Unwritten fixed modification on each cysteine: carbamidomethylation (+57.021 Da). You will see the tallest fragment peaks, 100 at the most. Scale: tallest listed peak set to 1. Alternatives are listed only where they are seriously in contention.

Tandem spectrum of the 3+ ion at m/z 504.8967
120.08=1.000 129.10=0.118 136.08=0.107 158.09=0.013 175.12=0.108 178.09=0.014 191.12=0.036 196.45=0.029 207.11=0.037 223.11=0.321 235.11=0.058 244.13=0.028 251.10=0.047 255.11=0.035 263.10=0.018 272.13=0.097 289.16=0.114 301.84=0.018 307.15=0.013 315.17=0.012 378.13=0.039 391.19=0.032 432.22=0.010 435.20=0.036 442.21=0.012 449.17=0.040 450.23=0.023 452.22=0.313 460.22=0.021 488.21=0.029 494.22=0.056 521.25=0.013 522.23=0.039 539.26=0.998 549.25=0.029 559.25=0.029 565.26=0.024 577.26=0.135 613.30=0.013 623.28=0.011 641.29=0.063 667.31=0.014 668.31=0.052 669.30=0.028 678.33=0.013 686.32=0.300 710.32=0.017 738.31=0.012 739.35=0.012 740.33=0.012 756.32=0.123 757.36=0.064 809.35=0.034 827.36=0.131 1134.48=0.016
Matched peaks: 175.12 is y1 | 289.16 is y2 | 452.22 is y3 | 539.26 is y4 | 686.32 is y5 | 757.36 is y6 | 1134.48 is y9 | 251.10 is b2 | 494.22 is b4 | 641.29 is b5 | 756.32 is b6 | 827.36 is b7 | 158.09 is y1-17 | 272.13 is y2-17 | 435.20 is y3-17 | 521.25 is y4-18 | 522.23 is y4-17 | 668.31 is y5-18 | 669.30 is y5-17 | 739.35 is y6-18 | 740.33 is y6-17 | 623.28 is b5-18 | 738.31 is b6-18 | 809.35 is b7-18 | 223.11 is a2 | 207.11 is int FS-28 | 235.11 is int FS | 244.13 is int KD | 263.10 is int DF | 378.13 is int DFD | 449.17 is int DFDA | 120.08 is immonium F | 136.08 is immonium Y
Proposed peptide: SYKDFDAFSYNR (confidence 99%)
Mods: none
Elemental formula: C69H93N17O22
Theoretical neutral mass: 1511.6681 Da
Error: +0.1 ppm
Share of listed intensity explained: 86%
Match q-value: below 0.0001
Measured neutral mass: 1511.668 Da
Cleavage: one end was not made by the enzyme

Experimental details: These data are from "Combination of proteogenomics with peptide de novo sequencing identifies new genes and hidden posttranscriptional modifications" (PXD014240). Sample source (organism): Sordaria macrospora. Experimental condition: strain: R19027 (wild type); genotype: wild type; genome: PRJNA391581; material: mycelium; time: 7 days; medium: BMM liquid medium; method: trypsin digestion, pH 8. enzyme=trypsin.